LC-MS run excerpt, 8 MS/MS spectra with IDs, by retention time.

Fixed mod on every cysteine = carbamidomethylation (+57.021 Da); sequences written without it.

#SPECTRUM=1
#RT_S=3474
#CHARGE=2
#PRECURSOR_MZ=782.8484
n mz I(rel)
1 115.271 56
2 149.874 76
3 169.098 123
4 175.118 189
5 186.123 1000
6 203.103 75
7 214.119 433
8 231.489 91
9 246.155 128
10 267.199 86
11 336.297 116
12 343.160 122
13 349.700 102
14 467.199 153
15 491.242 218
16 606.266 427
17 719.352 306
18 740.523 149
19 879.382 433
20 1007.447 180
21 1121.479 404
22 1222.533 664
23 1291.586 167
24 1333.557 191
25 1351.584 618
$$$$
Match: NVETNQCLDNMAR (confident, 99%)
Formula: C60H101N21O24S2
Fragment ions: [(175.118, "y1"), (246.155, "y2"), (491.242, "y4"), (606.266, "y5"), (719.352, "y6"), (879.382, "y7"), (1007.447, "y8"), (1121.479, "y9"), (1222.533, "y10"), (1351.584, "y11"), (214.119, "b2"), (343.160, "b3"), (1333.557, "y11-H2O"), (186.123, "a2")]

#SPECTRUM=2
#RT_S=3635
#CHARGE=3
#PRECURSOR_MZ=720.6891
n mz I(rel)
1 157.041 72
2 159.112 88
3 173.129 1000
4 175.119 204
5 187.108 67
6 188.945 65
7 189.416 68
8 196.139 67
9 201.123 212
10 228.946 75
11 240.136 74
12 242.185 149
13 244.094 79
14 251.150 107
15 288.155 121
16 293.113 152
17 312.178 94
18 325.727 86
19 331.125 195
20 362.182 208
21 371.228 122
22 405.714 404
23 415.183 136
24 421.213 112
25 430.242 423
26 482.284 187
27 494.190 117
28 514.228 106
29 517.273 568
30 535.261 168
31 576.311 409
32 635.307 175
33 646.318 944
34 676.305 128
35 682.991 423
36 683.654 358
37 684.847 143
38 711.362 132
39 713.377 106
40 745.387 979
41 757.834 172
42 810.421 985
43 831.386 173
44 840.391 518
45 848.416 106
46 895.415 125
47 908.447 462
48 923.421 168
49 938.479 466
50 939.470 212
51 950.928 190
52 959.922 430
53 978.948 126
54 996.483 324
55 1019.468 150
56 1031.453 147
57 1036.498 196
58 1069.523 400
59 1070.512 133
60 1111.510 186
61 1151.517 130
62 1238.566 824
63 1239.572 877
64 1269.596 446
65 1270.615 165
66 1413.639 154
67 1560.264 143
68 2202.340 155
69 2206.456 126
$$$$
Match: IKEEYEVAEMGAPHGSASVR (confident, 99%)
Formula: C92H146N26O32S
Fragment ions: [(175.119, "y1"), (576.311, "y6"), (713.377, "y7"), (810.421, "y8"), (405.714, "y8 2+"), (938.479, "y10"), (1069.523, "y11"), (535.261, "y11 2+"), (1269.596, "y13"), (635.307, "y13 2+"), (684.847, "y14 2+"), (895.415, "y17 2+"), (959.922, "y18 2+"), (682.991, "y19 3+"), (242.185, "b2"), (371.228, "b3"), (950.928, "y18-H2O 2+"), (646.318, "b5-NH3")]
Probably co-isolated: SISDQYVESPTGR [z=2] - b2 201.123, b3 288.155, y4 430.242, y5 517.273, y7 745.387, y8 908.447, y9 1036.498, y11 1238.566

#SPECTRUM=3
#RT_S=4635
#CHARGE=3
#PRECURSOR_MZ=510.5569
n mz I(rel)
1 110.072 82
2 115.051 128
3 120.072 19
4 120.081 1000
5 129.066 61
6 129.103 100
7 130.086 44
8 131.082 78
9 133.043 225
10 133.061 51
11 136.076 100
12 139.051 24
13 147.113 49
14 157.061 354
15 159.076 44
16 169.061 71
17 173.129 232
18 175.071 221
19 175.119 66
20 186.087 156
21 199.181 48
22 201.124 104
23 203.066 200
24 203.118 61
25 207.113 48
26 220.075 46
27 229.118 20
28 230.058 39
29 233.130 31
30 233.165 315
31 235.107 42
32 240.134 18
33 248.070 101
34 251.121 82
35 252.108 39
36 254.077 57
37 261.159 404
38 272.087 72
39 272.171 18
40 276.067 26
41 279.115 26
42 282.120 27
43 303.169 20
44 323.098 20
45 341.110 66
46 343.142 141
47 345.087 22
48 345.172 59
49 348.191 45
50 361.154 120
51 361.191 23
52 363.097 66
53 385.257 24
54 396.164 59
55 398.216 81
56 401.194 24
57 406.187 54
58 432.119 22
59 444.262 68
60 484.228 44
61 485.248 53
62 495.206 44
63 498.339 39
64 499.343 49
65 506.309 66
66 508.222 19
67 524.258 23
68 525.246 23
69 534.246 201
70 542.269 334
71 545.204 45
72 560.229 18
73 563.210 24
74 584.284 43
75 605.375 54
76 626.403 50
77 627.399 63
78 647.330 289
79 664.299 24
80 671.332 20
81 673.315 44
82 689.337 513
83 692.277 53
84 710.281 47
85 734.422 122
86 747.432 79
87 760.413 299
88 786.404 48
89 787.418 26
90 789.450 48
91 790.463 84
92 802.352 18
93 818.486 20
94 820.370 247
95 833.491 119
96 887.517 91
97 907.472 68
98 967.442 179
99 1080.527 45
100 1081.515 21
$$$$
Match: SDCSLFMFGSHNK (confident, 99%)
Formula: C65H96N18O21S2
Fragment ions: [(147.113, "y1"), (261.159, "y2"), (131.082, "y2 2+"), (398.216, "y3"), (485.248, "y4"), (542.269, "y5"), (689.337, "y6"), (345.172, "y6 2+"), (820.370, "y7"), (967.442, "y8"), (484.228, "y8 2+"), (1080.527, "y9"), (584.284, "y10 2+"), (664.299, "y11 2+"), (203.066, "b2"), (363.097, "b3"), (563.210, "b5"), (710.281, "b6"), (692.277, "b12 2+"), (129.103, "y1-H2O"), (130.086, "y1-NH3"), (524.258, "y5-H2O"), (525.246, "y5-NH3"), (671.332, "y6-H2O"), (345.087, "b3-H2O"), (432.119, "b4-H2O"), (545.204, "b5-H2O"), (175.071, "a2"), (173.129, "internal-SL-CO"), (201.124, "internal-SL"), (220.075, "internal-CS-CO"), (230.058, "internal-CS-H2O"), (248.070, "internal-CS"), (251.121, "internal-FM-CO"), (252.108, "internal-HN"), (276.067, "internal-DC"), (279.115, "internal-FM"), (282.120, "internal-GSH"), (343.142, "internal-CSL-H2O"), (348.191, "internal-SLF"), (361.154, "internal-CSL"), (396.164, "internal-GSHN"), (508.222, "internal-CSLF"), (110.072, "immonium H"), (120.081, "immonium F"), (133.043, "immonium C(cam)")]

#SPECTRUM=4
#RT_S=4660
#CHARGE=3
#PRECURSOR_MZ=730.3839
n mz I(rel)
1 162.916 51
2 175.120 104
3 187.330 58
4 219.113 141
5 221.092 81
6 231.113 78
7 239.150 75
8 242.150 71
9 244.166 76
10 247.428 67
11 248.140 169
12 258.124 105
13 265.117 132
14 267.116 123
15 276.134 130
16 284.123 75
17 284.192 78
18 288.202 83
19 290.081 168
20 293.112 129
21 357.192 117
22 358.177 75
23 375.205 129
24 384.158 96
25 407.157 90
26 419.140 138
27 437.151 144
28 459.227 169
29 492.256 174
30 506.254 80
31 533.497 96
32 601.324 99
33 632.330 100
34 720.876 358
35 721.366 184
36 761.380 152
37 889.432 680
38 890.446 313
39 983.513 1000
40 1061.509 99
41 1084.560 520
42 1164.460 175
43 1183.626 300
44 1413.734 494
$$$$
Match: YENIQKPLNSIQENTELR (fairly confident, 90%)
Formula: C94H153N27O33
Fragment ions: [(175.120, "y1"), (288.202, "y2"), (632.330, "y5"), (761.380, "y6"), (889.432, "y7"), (1413.734, "y12"), (293.112, "b2"), (407.157, "b3"), (265.117, "a2")]

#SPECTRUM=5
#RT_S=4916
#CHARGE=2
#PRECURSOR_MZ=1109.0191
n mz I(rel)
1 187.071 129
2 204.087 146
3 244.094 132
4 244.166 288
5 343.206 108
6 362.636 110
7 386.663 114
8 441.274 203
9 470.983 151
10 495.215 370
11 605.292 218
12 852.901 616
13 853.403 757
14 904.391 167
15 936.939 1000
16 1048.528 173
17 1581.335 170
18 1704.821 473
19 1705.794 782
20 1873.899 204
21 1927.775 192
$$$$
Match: DAGTPAPMQEGNGTTAIMETPK (fairly confident, 90%)
Formula: C91H149N25O35S2
Fragment ions: [(244.166, "y2"), (605.292, "y5"), (1048.528, "y10"), (1704.821, "y16"), (852.901, "y16 2+"), (936.939, "y18 2+"), (187.071, "b2"), (244.094, "b3"), (495.215, "b6-H2O"), (853.403, "y16 2+ isotope")]

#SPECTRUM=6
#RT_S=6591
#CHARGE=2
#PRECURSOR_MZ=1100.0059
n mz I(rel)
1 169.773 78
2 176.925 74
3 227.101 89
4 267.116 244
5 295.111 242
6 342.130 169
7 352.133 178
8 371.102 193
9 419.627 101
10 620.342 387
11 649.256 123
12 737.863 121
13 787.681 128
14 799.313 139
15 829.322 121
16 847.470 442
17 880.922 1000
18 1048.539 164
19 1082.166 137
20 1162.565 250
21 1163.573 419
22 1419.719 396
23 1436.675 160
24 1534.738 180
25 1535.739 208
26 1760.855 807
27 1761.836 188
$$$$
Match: MYGSPEDGSIDEANLSCILK (fairly confident, 90%)
Formula: C92H147N23O35S2
Fragment ions: [(620.342, "y5"), (847.470, "y7"), (1162.565, "y10"), (1419.719, "y13"), (1534.738, "y14"), (1760.855, "y16"), (880.922, "y16 2+"), (295.111, "b2"), (352.133, "b3"), (267.116, "a2"), (227.101, "internal-PE"), (342.130, "internal-PED"), (1535.739, "y14 isotope")]

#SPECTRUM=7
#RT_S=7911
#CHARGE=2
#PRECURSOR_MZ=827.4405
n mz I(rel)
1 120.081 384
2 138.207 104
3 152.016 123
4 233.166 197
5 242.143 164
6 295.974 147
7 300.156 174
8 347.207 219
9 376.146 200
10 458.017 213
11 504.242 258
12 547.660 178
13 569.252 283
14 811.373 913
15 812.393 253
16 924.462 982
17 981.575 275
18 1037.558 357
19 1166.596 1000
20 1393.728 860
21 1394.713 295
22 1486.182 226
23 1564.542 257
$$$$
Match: IFGGLEIIELACYR (fairly confident, 90%)
Formula: C76H120N18O21S
Fragment ions: [(569.252, "y4"), (811.373, "y6"), (924.462, "y7"), (1037.558, "y8"), (1166.596, "y9"), (1393.728, "y12"), (233.166, "a2"), (300.156, "internal-GLE"), (120.081, "immonium F")]

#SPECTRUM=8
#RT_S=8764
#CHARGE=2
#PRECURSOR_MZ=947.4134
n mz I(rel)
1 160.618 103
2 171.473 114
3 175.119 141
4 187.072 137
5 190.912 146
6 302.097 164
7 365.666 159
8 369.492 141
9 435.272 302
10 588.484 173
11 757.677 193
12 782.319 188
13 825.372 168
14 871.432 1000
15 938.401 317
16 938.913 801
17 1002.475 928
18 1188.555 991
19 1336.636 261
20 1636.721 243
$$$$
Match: QEDGEFWMSFSDFLR (fairly confident, 90%)
Formula: C86H116N20O27S
Fragment ions: [(175.119, "y1"), (435.272, "y3"), (871.432, "y7"), (1002.475, "y8"), (1188.555, "y9"), (1636.721, "y13"), (938.401, "precursor-H2O 2+"), (187.072, "internal-GE"), (302.097, "internal-EDG")]

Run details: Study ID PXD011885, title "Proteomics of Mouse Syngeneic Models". Organism(s): Mus musculus. Lysis in 100 mM sodium carbonate; 20,000 g pellet as membrane fraction solubilised in RIPA; FASP digestion with trypsin/LysC; nano-LC C18 EASY-Spray column on Q Exactive, label-free (LFQ). Recorded for this sample: strain: MC38; tumor type: colorectal cancer; extract: membrane-enriched fraction. Enzymatic digestion was performed using trypsin. The instrument in this experiment was Q Exactive; ions were fragmented by HCD.